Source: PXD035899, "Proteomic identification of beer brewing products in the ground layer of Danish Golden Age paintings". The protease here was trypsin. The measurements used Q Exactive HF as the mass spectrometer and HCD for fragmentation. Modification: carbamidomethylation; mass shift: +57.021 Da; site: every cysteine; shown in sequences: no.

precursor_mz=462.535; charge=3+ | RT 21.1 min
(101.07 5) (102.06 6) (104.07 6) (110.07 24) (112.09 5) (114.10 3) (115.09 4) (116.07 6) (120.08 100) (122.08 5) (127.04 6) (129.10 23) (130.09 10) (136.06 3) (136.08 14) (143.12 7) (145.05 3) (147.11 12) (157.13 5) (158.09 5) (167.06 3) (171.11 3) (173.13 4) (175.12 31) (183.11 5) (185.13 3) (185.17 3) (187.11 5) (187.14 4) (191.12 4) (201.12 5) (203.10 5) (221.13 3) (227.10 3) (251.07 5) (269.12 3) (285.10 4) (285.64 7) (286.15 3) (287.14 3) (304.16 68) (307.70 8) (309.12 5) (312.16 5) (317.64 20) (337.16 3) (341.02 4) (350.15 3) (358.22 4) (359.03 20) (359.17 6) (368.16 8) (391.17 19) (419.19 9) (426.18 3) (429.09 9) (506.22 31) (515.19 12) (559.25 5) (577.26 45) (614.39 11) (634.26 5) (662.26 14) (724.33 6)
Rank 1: TEHM(ox)FFASDER - firm
Explained intensity: 57% | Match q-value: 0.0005 | Measured neutral mass: 1384.583 Da | Residues whose order the peaks leave open: T1-H3
Peak labels:
(101.07 5)(unassigned) (102.06 6)(imm(E)) (104.07 6)(unassigned) (110.07 24)(imm(H)) (112.09 5)(imm(R-17)) (114.10 3)(unassigned) (115.09 4)(unassigned) (116.07 6)(unassigned) (120.08 100)(imm(F)) (122.08 5)(unassigned) (127.04 6)(unassigned) (129.10 23)(unassigned) (130.09 10)(unassigned) (136.06 3)(unassigned) (136.08 14)(unassigned) (143.12 7)(unassigned) (145.05 3)(unassigned) (147.11 12)(unassigned) (157.13 5)(unassigned) (158.09 5)(y1-17) (167.06 3)(unassigned) (171.11 3)(unassigned) (173.13 4)(unassigned) (175.12 31)(y1) (183.11 5)(unassigned) (185.13 3)(unassigned) (185.17 3)(unassigned) (187.11 5)(unassigned) (187.14 4)(unassigned) (191.12 4)(unassigned) (201.12 5)(unassigned) (203.10 5)(a2) (221.13 3)(unassigned) (227.10 3)(unassigned) (251.07 5)(unassigned) (269.12 3)(unassigned) (285.10 4)(int HM(ox)) (285.64 7)(unassigned) (286.15 3)(y2-18) (287.14 3)(y2-17) (304.16 68)(y2) (307.70 8)(unassigned) (309.12 5)(unassigned) (312.16 5)(unassigned) (317.64 20)(unassigned) (337.16 3)(unassigned) (341.02 4)(unassigned) (350.15 3)(b3-18) (358.22 4)(unassigned) (359.03 20)(unassigned) (359.17 6)(unassigned) (368.16 8)(b3) (391.17 19)(unassigned) (419.19 9)(y3) (426.18 3)(unassigned) (429.09 9)(unassigned) (506.22 31)(y4) (515.19 12)(b4) (559.25 5)(y5-18) (577.26 45)(y5) (614.39 11)(unassigned) (634.26 5)(a5) (662.26 14)(b5) (724.33 6)(y6)